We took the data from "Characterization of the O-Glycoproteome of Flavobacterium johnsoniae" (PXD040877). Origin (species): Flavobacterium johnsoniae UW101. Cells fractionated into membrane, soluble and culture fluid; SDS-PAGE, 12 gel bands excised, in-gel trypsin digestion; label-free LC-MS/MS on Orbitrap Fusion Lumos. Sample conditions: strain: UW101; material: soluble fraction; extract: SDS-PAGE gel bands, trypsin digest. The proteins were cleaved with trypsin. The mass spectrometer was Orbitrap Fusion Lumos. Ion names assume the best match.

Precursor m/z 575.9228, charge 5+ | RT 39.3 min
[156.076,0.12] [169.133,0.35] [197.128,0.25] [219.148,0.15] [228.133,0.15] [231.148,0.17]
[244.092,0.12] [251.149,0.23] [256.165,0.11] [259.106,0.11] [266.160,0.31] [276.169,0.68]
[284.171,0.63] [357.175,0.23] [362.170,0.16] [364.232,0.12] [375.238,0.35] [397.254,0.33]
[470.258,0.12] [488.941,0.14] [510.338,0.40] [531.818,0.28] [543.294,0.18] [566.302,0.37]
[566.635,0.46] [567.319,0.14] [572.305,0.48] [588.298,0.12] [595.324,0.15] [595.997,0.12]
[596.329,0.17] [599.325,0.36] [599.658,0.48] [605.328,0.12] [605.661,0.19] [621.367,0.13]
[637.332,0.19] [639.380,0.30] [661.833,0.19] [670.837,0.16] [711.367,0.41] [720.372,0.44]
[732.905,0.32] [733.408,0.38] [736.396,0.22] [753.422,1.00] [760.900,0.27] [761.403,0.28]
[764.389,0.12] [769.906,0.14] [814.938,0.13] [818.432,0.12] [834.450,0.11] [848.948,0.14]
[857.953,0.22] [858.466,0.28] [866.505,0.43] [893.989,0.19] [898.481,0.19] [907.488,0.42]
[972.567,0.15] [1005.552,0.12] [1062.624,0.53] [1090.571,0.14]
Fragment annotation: 284.171 is y2, 397.254 is y3, 510.338 is y4, 639.380 is y5, 753.422 is y6, 866.505 is y7, 1062.624 is y9, 531.818 is y9++, 834.450 is y21+++, 276.169 is b2, 375.238 is b3, 637.332 is b5, 567.319 is b9++, 732.905 is b12++, 488.941 is b12+++, 543.294 is b13+++, 857.953 is b14++, 572.305 is b14+++, 907.488 is b15++, 605.328 is b15+++, 1005.552 is b17++, 266.160 is y2-H2O, 621.367 is y5-H2O, 736.396 is y6-NH3, 814.938 is y14-NH3++, 848.948 is b14-H2O++, 898.481 is b15-H2O++, 169.133 is internal VP-CO, 197.128 is internal VP, 228.133 is internal IN, 244.092 is internal NE, 251.149 is internal LH, 357.175 is internal INE, 362.170 is internal VFD, 364.232 is internal LLH, 470.258 is internal INEL, 605.661 is b15+++ 13C, 733.408 is b12++ 13C
Interpretation: FKVFDINIRPPHYSVPVINELLHK (secure, 99%)
PTMs: none
Formula: C137H211N35O33
Explained intensity: 65%
Cleavages seen: 14 of 23
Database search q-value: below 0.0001
Protein match: PfkB domain protein (Fjoh_4043, A5FCM4)
Residues the ladder does not order: F1-K2, F4-D5, I6-R9, P10-H12, P16-V17, H23-K24